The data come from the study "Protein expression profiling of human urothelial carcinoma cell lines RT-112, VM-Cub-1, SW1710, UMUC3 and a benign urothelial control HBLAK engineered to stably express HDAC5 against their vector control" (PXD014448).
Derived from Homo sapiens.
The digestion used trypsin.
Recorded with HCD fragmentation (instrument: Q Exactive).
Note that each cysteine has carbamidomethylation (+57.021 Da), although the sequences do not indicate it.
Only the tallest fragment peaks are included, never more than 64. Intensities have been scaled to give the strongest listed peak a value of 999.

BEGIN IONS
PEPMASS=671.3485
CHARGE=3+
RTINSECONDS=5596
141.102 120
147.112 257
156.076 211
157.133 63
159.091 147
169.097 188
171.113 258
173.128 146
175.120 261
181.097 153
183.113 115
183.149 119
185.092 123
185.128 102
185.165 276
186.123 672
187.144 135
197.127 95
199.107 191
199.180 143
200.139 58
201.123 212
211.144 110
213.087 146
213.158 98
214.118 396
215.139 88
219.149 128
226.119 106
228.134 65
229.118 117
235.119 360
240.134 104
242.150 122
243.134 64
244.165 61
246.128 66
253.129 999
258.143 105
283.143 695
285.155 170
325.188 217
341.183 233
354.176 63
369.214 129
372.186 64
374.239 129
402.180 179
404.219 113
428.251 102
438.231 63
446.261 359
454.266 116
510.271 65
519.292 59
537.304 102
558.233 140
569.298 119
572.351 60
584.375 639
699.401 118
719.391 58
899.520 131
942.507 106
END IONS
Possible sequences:
* FYPDKIDYASLDPLNIK (confidence 90%)
Molecular formula: C95H142N20O28
Error: -3.3 ppm
Share of listed intensity explained: 18%
Bond coverage: 6 of 16
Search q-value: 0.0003
From protein: EH domain-binding protein 1-like protein 1 (EHBP1L1, Q8N3D4)
Protein positions: 1079-1095
Measured neutral mass: 2011.024 Da
Identified fragments: a2 = 283.143; y5 = 584.375; y1 = 147.112; y8 = 899.520; y3 = 374.239; y6 = 699.401; y4^2+ = 244.165